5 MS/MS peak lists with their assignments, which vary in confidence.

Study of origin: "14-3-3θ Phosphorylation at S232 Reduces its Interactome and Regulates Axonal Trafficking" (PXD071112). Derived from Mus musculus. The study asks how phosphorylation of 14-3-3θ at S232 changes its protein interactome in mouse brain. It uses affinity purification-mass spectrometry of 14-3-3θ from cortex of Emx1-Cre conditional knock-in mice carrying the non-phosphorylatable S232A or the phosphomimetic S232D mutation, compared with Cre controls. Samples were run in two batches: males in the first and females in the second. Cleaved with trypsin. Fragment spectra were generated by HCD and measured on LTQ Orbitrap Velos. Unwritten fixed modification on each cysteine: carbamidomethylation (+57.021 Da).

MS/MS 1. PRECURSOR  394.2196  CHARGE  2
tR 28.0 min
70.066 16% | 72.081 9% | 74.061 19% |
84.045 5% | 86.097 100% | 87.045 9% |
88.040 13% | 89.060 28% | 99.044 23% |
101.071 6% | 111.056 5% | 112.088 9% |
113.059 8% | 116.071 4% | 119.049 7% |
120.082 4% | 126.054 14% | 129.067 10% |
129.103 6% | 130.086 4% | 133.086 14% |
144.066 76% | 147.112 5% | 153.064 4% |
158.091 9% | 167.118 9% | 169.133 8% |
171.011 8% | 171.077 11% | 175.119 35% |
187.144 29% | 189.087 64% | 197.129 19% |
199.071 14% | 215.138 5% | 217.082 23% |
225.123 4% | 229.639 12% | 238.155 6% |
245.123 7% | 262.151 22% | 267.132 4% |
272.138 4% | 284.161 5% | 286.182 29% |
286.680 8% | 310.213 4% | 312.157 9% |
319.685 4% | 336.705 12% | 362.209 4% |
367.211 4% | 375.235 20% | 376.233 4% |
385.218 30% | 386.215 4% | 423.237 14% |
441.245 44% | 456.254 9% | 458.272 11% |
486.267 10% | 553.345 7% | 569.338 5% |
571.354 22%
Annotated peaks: 175.119 = y1 +R, 458.272 = y4 +P(+15.99)GL, 229.639 = y4++, 571.354 = y5 +L, 286.182 = y5++, 336.705 = y6++ +T, 217.082 = b2 +DT, 158.091 = y1-NH3, 441.245 = y4-NH3, 199.071 = b2-H2O, 312.157 = b3-H2O, 88.040 = a1, 189.087 = a2, 171.077 = internal P(+15.99)G, 187.144 = internal TL-CO, 197.129 = internal TL-H2O, 215.138 = internal TL, 284.161 = internal LP(+15.99)G, 70.066 = imm P, 74.061 = imm T, 86.097 = imm L/I, 112.088 = imm R-NH3
Likeliest peptide: DTLP(+15.99)GLR, tentative

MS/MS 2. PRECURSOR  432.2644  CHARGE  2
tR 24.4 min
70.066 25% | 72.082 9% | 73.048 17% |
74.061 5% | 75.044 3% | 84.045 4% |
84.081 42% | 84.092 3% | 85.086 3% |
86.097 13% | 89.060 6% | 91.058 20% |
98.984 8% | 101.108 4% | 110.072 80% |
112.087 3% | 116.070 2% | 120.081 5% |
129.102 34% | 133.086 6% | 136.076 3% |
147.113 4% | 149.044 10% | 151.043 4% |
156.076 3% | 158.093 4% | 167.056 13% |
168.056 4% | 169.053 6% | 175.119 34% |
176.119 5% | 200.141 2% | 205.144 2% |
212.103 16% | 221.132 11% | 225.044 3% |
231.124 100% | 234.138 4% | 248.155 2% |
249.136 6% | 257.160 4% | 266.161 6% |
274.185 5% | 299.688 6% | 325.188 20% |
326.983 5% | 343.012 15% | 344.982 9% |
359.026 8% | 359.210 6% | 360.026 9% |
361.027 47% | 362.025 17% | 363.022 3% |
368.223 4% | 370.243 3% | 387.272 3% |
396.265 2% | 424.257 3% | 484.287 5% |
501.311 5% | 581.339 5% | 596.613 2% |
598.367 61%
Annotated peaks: 175.119 = y1 +R, 274.185 = y2 +V, 387.272 = y3 +I, 501.311 = y4 +N, 598.367 = y5 +P, 299.688 = y5++, 266.161 = b2 +KH, 158.093 = y1-NH3, 257.160 = y2-NH3, 370.243 = y3-NH3, 484.287 = y4-NH3, 581.339 = y5-NH3, 249.136 = b2-NH3, 101.108 = a1, 325.188 = internal PNI, 424.257 = internal PNIV, 70.066 = imm P, 72.082 = imm V, 84.081 = imm K-NH3, 86.097 = imm L/I, 110.072 = imm H, 112.087 = imm R-NH3, 85.086 = imm K-NH3 M+1
Likeliest peptide: KHPNIVR, confident

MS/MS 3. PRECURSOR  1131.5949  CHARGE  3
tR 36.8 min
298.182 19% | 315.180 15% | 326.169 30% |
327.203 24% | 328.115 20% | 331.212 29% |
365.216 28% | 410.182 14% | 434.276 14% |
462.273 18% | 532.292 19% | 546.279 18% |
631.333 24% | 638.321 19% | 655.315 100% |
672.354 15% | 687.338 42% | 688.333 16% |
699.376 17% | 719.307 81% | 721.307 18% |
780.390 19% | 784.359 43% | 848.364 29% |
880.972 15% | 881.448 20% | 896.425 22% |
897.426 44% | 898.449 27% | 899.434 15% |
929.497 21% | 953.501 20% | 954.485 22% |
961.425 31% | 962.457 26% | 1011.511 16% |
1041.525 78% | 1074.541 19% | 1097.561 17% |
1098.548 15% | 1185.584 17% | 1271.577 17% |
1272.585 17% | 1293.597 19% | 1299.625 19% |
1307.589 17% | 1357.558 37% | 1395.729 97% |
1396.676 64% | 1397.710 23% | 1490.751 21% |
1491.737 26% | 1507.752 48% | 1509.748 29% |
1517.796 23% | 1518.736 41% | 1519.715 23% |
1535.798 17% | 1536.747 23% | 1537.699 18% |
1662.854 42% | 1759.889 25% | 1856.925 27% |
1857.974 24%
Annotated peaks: 687.338 = y7, 1041.525 = y11, 1395.729 = y15, 1662.854 = y18 +PGL, 1759.889 = y19 +P, 699.376 = b6, 954.485 = b9 +PAS, 546.279 = b10++ +H, 1536.747 = b15, 1517.796 = b32++, 1074.541 = b10-NH3, 1518.736 = b15-H2O, 1519.715 = b15-NH3, 365.216 = internal PPGL
Likeliest peptide: RLN(+0.98)NLSPASHLASSSPPPGLPSGLPSGLPSGSPSR, tentative; or RLNN(+0.98)LSPASHLASSSPPPGLPSGLPSGLPSGSPSR, tentative

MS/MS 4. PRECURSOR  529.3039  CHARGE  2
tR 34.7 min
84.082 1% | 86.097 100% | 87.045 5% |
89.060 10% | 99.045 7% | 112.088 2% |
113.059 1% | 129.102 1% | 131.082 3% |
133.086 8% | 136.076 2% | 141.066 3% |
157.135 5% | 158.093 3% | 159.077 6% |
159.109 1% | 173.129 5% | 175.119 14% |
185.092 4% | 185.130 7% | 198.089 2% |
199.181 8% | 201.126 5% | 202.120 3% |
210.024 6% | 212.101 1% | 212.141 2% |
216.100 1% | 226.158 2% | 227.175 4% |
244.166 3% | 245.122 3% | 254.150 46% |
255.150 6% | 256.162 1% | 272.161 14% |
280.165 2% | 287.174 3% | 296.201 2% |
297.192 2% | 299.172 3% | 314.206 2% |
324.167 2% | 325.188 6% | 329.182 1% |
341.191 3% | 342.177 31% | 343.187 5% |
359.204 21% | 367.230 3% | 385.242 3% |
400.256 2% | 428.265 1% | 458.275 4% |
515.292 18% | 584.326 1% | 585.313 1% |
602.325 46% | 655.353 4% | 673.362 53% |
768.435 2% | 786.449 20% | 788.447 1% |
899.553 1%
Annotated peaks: 175.119 = y1 +R, 359.204 = y3 +PS, 458.275 = y4 +V, 515.292 = y5 +G, 602.325 = y6 +S, 673.362 = y7 +A, 786.449 = y8 +L, 159.077 = b2 +AS, 272.161 = b3 +L, 385.242 = b4 +L, 158.093 = y1-NH3, 245.122 = y2-NH3, 341.191 = y3-H2O, 342.177 = y3-NH3, 655.353 = y7-H2O, 768.435 = y8-H2O, 141.066 = b2-H2O, 254.150 = b3-H2O, 367.230 = b4-H2O, 131.082 = a2, 244.166 = a3, 157.135 = internal LA-CO, 185.092 = internal PS, 185.130 = internal LA, 198.089 = internal ASG-H2O, 199.181 = internal LL-CO, 216.100 = internal ASG, 227.175 = internal LL, 314.206 = internal SLL, 329.182 = internal LASG, 86.097 = imm L/I, 112.088 = imm R-NH3
Likeliest peptide: ASLLASGVPSR, leaning

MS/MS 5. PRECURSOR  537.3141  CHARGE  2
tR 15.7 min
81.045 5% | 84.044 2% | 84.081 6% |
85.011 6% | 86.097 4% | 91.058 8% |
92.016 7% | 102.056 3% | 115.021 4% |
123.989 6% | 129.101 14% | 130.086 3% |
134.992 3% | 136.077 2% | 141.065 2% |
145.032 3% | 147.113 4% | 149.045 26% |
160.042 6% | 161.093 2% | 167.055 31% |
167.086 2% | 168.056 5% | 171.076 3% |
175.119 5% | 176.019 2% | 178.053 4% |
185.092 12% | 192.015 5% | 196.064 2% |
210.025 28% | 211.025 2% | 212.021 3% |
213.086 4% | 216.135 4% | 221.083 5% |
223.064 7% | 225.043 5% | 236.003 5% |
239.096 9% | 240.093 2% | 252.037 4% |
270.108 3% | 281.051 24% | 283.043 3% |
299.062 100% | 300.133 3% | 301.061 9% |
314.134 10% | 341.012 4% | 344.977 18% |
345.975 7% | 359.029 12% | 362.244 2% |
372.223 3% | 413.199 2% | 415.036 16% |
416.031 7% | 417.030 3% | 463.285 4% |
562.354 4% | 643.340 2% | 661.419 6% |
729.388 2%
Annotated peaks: 147.113 = y1 +K, 362.244 = y3 +SK, 463.285 = y4 +T, 562.354 = y5 +V, 661.419 = y6 +V, 185.092 = b2 +(+26.02)-TG, 314.134 = b3 +E, 413.199 = b4 +V, 129.101 = y1-H2O, 130.086 = y1-NH3, 84.044 = imm E-H2O, 84.081 = imm K-NH3, 102.056 = imm E
Likeliest peptide: (+26.02)-TGEVVVTSKK, doubtful